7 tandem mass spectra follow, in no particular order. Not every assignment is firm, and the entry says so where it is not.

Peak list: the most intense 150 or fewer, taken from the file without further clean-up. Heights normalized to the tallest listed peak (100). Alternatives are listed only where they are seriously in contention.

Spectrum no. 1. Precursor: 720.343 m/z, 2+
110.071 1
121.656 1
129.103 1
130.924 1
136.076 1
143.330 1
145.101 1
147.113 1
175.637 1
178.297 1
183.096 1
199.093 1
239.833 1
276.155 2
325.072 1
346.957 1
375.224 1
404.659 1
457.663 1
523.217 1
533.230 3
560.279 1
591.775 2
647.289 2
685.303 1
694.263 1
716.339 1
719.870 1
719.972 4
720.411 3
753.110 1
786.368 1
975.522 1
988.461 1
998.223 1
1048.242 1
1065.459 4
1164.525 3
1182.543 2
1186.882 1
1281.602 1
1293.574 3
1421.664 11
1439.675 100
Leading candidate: SAVGHEYVAEVEK, carrying a sodium ion in place of a proton (+21.982 Da) at an undetermined site, toss-up, 40%
Fragment annotation: y1 at 147.113, y2 at 276.155, y3 at 375.224, y8 at 988.461, y10 at 1182.543, y10^2 at 591.775, y11 at 1281.602, b10 at 1065.459, b10^2 at 533.230, b11 at 1164.525, b12 at 1293.574, b12^2 at 647.289, y1-H2O at 129.103, precursor at 1439.675, imm(H) at 110.071, imm(Y) at 136.076

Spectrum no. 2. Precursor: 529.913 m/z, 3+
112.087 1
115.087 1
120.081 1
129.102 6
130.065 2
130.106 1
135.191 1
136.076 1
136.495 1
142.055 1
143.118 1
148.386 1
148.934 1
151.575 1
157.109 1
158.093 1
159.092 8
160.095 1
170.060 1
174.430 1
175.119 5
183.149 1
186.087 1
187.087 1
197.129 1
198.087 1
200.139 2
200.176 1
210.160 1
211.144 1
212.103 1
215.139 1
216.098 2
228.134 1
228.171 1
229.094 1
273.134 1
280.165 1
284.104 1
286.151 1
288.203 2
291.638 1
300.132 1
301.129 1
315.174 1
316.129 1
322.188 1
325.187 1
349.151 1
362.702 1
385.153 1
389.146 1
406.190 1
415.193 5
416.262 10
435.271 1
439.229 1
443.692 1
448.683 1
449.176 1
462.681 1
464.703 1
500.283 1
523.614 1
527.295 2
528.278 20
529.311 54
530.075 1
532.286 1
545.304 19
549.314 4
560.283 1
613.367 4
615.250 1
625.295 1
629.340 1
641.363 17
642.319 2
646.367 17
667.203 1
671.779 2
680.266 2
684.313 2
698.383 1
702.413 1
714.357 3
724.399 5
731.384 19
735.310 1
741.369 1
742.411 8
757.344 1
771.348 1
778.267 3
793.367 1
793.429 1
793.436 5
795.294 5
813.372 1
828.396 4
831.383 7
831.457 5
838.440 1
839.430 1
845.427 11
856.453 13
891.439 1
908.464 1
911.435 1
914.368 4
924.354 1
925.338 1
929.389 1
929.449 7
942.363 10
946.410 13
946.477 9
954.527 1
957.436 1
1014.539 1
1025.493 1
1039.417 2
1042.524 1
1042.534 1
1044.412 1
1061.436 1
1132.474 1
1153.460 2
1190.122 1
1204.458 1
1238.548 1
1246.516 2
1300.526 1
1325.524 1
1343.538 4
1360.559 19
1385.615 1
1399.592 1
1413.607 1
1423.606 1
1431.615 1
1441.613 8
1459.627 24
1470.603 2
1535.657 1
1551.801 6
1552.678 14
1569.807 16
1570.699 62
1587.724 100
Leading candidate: KVNNADDFPNLFR with a calcium ion in place of two protons (+37.947 Da); the site is not settled, very likely, 90%
Protein match: Acetyl-CoA carboxylase 1 (ACACA, Q13085); Protein positions: 323-335
Fragment annotation: y1 at 175.119, y2 at 322.188, y3 at 435.271, y4 at 549.314, y5 at 646.367, y6 at 793.436, y7 at 946.410, y8 at 1061.436, y9 at 1132.474, y10 at 1246.516, y11 at 1360.559, y12 at 1459.627, b2 at 228.171, b5 at 527.295, b6 at 642.319, b7 at 795.294, b8 at 942.363, b9 at 1039.417, b10 at 1153.460, b12 at 1413.607, y1-H2O at 157.109, y1-NH3 at 158.093, y4-NH3 at 532.286, y5-NH3 at 629.340, y5-NH3^2 at 315.174, y7-NH3 at 929.389, y7-H2O^2 at 464.703, y8-NH3 at 1044.412, y10-NH3^2 at 615.250, y11-NH3 at 1343.538, y11-H2O^2 at 671.779, y12-H2O at 1441.613, b2-H2O at 210.160, b2-NH3 at 211.144, b3-NH3 at 325.187, b4-NH3 at 439.229, b6-NH3 at 625.295, b7-NH3 at 778.267, b7-H2O^2 at 389.146, b8-H2O at 924.354, b8-NH3 at 925.338, b8-H2O^2 at 462.681, a2 at 200.176, a8 at 914.368, a12 at 1385.615, precursor at 1587.724, internal NNA at 300.132, imm(R-NH3) at 112.087, imm(F) at 120.081

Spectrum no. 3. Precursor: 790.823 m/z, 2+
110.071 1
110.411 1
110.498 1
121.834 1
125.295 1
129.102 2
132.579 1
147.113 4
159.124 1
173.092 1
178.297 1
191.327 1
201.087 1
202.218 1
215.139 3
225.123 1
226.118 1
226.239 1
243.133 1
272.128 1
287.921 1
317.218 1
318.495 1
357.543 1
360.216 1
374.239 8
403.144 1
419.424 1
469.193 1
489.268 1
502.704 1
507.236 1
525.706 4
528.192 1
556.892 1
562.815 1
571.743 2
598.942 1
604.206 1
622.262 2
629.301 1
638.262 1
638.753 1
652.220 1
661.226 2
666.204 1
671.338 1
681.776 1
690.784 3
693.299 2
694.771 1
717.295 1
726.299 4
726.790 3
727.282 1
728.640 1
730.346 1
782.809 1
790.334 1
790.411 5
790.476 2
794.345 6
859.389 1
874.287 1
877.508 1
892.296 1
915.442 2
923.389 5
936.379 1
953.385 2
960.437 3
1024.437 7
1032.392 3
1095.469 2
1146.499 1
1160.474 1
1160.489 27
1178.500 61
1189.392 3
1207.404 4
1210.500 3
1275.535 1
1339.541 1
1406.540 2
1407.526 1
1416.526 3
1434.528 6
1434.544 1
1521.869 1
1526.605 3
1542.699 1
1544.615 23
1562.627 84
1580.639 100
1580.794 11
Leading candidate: EASDPQPEEADGGLK with a calcium ion in place of two protons (+37.947 Da) (unlocalised), toss-up, 40%
Fragment annotation: y1 at 147.113, y3 at 317.218, y4 at 374.239, y5 at 489.268, y7 at 727.282, y9 at 953.385, y11 at 1178.500, y13^2 at 690.784, y14^2 at 726.299, b2 at 201.087, b4 at 403.144, b11 at 1207.404, b14 at 1434.528, y1-H2O at 129.102, y11-H2O at 1160.489, y12-H2O^2 at 638.262, y12-NH3^2 at 638.753, y13-H2O^2 at 681.776, y14-H2O^2 at 717.295, b11-H2O at 1189.392, b14-H2O at 1416.526, a2 at 173.092, a14 at 1406.540, precursor at 1580.639

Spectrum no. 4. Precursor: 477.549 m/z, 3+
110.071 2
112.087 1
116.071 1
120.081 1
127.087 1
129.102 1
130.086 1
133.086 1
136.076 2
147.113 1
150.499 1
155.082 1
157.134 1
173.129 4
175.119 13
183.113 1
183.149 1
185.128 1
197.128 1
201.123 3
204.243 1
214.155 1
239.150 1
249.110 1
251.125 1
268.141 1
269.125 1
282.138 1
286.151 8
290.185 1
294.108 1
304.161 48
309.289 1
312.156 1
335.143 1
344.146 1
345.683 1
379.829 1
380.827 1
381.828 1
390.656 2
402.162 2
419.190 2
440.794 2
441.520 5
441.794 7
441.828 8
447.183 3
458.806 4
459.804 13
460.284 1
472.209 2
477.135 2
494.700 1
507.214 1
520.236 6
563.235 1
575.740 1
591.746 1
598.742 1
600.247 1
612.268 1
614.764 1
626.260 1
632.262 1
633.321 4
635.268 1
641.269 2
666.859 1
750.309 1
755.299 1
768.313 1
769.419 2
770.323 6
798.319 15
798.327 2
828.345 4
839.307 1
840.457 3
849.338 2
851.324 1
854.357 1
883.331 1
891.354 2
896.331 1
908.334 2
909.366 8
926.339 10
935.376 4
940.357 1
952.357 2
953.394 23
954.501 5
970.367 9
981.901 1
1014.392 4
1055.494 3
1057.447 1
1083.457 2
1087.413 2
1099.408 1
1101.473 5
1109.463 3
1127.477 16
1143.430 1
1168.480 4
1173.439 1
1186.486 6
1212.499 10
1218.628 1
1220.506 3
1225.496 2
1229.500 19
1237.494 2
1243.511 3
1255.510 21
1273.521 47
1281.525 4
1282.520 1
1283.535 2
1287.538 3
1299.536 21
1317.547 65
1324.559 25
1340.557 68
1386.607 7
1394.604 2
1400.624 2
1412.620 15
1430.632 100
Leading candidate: ISELTSELTDER plus a calcium ion in place of two protons (+37.947 Da), site not determined, very likely, 90%
Protein match: Unconventional myosin-XVIIIa (MYO18A, Q92614); Protein positions: 1291-1302
Fragment annotation: y1 at 175.119, y2 at 304.161, y3 at 419.190, y4 at 520.236, y5 at 633.321, y8^2 at 494.700, y9 at 1101.473, y11 at 1317.547, b2 at 201.123, b7 at 798.319, b10 at 1127.477, y2-H2O at 286.151, y3-NH3 at 402.162, y9-H2O at 1083.457, y10-H2O at 1212.499, y11-H2O at 1299.536, b2-H2O at 183.113, b3-H2O at 312.156, b10-H2O at 1109.463, a2 at 173.129, a7 at 770.323, precursor at 1430.632, imm(R-NH3) at 112.087

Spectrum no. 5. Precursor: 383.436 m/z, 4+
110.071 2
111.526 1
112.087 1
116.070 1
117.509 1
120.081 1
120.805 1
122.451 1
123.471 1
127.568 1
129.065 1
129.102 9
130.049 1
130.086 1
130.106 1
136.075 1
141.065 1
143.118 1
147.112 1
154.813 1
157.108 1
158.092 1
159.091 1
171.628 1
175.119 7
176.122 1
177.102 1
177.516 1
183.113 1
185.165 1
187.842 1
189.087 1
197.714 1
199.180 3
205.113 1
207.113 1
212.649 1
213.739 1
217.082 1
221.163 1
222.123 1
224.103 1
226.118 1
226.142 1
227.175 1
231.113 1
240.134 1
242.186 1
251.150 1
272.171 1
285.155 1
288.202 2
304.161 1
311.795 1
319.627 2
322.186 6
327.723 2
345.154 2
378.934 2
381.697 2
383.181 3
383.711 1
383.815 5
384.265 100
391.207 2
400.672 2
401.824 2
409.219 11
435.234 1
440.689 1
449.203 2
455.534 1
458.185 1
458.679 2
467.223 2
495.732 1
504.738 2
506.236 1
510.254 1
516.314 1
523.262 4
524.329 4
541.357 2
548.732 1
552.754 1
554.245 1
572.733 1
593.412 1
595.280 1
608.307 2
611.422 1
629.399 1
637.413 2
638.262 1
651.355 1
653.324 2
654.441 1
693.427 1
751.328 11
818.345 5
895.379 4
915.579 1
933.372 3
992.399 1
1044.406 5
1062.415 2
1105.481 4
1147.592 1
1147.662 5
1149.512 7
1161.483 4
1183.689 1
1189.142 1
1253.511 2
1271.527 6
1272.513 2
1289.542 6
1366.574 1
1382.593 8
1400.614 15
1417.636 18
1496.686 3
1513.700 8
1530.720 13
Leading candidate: LKQVEDEKNSFR with a calcium ion in place of two protons (+37.947 Da); the site is not settled, very likely, 90%
Protein match: Myosin-9 (MYH9, P35579); Protein positions: 1331-1342
Fragment annotation: y1 at 175.119, y2 at 322.186, y3 at 409.219, y3^2 at 205.113, y4 at 523.262, y5 at 651.355, y7 at 933.372, y7^3 at 311.795, y8 at 1062.415, y9 at 1161.483, y10 at 1289.542, y11 at 1417.636, b2 at 242.186, b6 at 751.328, b7^2 at 440.689, b8^2 at 504.738, y1-H2O at 157.108, y1-NH3 at 158.092, y3-H2O at 391.207, y4-NH3 at 506.236, y6-H2O^2 at 381.697, y7-H2O^2 at 458.185, y7-NH3^2 at 458.679, y8-H2O at 1044.406, y9-NH3^2 at 572.733, y10-H2O at 1271.527, y10-NH3 at 1272.513, y11-NH3 at 1400.614, b8-H2O^2 at 495.732, b9-NH3 at 1105.481, b9-H2O^2 at 552.754, precursor-H2O^4 at 378.934, precursor at 1530.720, imm(R-NH3) at 112.087, imm(F) at 120.081, y1 13C at 176.122

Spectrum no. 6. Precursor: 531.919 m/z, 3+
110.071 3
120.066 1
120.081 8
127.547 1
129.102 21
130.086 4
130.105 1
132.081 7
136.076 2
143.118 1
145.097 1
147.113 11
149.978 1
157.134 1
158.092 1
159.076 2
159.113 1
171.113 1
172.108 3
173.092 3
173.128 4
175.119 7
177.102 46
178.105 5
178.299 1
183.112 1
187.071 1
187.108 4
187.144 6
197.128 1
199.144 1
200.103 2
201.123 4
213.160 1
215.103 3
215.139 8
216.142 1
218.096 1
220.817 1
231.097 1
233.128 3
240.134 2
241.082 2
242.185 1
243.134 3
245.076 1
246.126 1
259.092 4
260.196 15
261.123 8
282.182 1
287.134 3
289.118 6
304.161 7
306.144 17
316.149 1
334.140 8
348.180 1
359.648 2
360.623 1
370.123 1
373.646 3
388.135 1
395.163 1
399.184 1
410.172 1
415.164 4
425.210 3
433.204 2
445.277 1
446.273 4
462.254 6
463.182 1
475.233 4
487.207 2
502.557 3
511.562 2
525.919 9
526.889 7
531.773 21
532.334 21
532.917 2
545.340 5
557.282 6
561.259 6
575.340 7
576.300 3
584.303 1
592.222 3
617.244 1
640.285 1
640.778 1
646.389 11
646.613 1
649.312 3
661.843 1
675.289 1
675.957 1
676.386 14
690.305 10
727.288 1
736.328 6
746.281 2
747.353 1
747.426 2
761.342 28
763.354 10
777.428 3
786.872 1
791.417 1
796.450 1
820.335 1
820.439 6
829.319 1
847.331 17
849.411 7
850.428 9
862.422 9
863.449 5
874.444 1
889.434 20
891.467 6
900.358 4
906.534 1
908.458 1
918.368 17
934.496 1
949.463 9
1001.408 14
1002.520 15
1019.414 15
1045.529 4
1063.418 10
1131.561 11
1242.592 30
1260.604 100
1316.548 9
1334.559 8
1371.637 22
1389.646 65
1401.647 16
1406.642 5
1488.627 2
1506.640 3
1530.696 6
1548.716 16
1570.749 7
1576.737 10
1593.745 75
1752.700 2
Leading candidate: [Carbamidomethyl]-FEEEIKAEQEER, toss-up, 50%; or FE[Carbamidomethyl]EEIKAEQEER, long shot, 35%
The site of the modification is ambiguous.
Protein match: EF-hand domain-containing protein D2 (EFHD2, Q96C19); Protein positions: 207-218
Fragment annotation, assuming the first: y1 at 175.119, y2 at 304.161, y3 at 433.204, y4 at 561.259, y5 at 690.305, y6 at 761.342, y7 at 889.434, y8 at 1002.520, y9 at 1131.561, y10 at 1260.604, y11 at 1389.646, b2 at 334.140, b3 at 463.182, b4 at 592.222, y1-NH3 at 158.092, y2-NH3 at 287.134, y9-H2O^2 at 557.282, y10-H2O at 1242.592, y11-H2O at 1371.637, a1 at 177.102, a2 at 306.144, precursor-H2O^3 at 525.919, precursor at 1593.745, internal EI-CO at 215.139, internal EE-CO at 231.097, internal EE-H2O at 241.082, internal IK at 242.185, internal EI at 243.134, internal EE at 259.092, internal EEE-H2O at 370.123, internal EEE at 388.135, imm(F) at 120.081, a1 13C at 178.105, internal EI-CO 13C at 216.142

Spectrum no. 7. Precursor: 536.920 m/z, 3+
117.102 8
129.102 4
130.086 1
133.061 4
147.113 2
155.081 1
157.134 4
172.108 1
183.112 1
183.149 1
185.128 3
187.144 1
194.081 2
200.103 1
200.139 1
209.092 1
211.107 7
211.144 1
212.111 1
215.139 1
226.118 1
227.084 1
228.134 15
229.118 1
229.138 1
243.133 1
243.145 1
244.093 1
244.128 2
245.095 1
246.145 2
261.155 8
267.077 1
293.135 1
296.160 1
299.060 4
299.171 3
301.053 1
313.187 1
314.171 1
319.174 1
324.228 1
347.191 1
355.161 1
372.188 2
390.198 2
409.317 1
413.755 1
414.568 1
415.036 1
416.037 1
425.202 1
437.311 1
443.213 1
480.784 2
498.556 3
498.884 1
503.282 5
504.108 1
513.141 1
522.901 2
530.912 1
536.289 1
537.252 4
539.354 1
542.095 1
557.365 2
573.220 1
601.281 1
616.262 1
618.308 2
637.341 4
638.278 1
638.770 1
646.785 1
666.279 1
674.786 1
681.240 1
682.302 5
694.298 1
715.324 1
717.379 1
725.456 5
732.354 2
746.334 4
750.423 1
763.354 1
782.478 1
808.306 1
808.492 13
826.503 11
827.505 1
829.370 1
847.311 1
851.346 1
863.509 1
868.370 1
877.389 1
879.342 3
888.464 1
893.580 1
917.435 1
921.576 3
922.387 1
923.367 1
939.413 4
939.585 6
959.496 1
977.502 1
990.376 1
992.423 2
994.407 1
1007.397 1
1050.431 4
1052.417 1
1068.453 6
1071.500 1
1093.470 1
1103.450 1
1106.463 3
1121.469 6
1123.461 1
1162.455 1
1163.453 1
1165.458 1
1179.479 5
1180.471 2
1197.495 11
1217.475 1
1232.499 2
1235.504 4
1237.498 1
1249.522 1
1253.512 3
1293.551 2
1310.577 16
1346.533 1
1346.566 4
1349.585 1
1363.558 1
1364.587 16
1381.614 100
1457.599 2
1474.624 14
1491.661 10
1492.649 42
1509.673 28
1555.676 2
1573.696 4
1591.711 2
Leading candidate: no confident match

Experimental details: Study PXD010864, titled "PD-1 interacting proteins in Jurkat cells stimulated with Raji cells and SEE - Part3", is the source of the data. Sample from Homo sapiens. Affinity purification-mass spectrometry of Twin-Strep-tagged PD-1 expressed in Jurkat T cells to define the PD-1 interactome after contact with Raji B cells, with or without PD-L1 and the superantigen SEE. Cells were lysed before or 2 and 5 min after contact, with untagged PD-1 Jurkat cells as specificity controls, in three biological replicates. The runs here are peak lists from data-dependent runs used for spectral library building. Protein cleavage by trypsin. Which instrument? Orbitrap Fusion Lumos. Note that fragments of known charge are reported as if singly charged.